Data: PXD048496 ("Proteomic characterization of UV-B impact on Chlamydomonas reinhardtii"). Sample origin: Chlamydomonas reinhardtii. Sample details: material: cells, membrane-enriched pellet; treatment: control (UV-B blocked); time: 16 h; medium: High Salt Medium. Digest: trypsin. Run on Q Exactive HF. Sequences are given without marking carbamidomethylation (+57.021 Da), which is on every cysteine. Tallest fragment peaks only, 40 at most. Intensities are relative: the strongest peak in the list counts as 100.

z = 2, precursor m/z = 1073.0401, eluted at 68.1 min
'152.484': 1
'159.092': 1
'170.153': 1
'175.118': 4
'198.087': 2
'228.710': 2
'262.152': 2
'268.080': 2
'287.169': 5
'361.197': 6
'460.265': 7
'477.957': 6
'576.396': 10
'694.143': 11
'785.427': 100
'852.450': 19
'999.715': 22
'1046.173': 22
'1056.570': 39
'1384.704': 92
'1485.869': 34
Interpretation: GTGVFGNQAQETGIPVEVWR
Conf.: high
Precursor error: +0.3 ppm
Explained intensity: 65%
From protein: methionine--tRNA ligase (CHLRE_02g087950v5, A0A2K3E124)
Species: Chlamydomonas reinhardtii
Measured neutral mass: 2144.066 Da
Ions assigned: 159.092 = W immonium; 175.118 = y(1); 198.087 = b(3)-H2O; 361.197 = y(2); 460.265 = y(3); 785.427 = y(6); 1056.570 = y(9); 1384.704 = y(12)